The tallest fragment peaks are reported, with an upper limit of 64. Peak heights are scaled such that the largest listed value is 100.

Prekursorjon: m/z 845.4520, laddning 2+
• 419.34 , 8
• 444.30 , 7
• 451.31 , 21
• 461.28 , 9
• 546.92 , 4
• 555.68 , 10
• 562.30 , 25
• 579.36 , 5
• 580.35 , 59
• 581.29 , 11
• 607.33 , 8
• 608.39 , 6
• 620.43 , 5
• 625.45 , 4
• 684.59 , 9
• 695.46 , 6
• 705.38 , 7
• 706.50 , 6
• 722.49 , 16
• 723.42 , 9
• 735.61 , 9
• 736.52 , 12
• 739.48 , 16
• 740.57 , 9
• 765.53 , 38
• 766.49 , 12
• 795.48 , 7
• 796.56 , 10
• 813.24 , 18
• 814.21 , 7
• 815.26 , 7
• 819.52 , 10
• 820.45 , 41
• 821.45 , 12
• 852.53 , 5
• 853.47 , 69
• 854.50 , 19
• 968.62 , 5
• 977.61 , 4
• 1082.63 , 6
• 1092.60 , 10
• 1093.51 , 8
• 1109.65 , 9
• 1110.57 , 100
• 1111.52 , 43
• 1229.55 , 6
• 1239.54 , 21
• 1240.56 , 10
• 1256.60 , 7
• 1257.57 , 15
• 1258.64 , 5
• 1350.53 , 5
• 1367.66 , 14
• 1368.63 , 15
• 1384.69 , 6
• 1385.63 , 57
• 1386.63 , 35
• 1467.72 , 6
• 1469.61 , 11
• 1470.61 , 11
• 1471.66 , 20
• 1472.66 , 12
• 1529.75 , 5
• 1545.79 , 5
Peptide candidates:
1) [iTRAQ8plex]-RFNDGTDEK[iTRAQ8plex] | 99%
Modifications: an iTRAQ 8-plex tag on the N-terminus and an iTRAQ 8-plex tag on K9; Chemical formula: C58[13C]14H116N20[15N]2O24; Theoretical neutral mass: 1688.8943 Da; Precursor error: -2.9 ppm; Share of listed intensity explained: 54%; Bond coverage: 8 of 8; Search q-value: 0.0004; Neutral mass: 1688.889 Da; Residues the ladder does not order: none
Labelled peaks: 451.31 = y1; 695.46 = y3; 796.56 = y4; 853.47 = y5; 968.62 = y6; 1229.55 = y8; 461.28 = b1; 608.39 = b2; 722.49 = b3; 419.34 = b4^2+; 1110.57 = b7; 1239.54 = b8; 620.43 = b8^2+; 562.30 = y2-H2O; 705.38 = b3-NH3; 819.52 = b4-H2O; 820.45 = b4-NH3; 977.61 = b6-H2O; 1092.60 = b7-H2O; 580.35 = y2 or a2; 723.42 = b3 13C; 821.45 = b4-NH3 13C; 854.50 = y5 13C; 1111.52 = b7 13C; 1240.56 = b8 13C

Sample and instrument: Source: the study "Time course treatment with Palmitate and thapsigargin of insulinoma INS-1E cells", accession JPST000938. Organism of origin: Rattus rattus. Recorded for this sample: material: INS-1E insulinoma cells; strain: INS-1E. For digestion, trypsin was used. Tandem mass spectra were obtained on LTQ Orbitrap Velos by means of CID fragmentation. Fragments were measured at unit resolution, so match them within 0.5 m/z.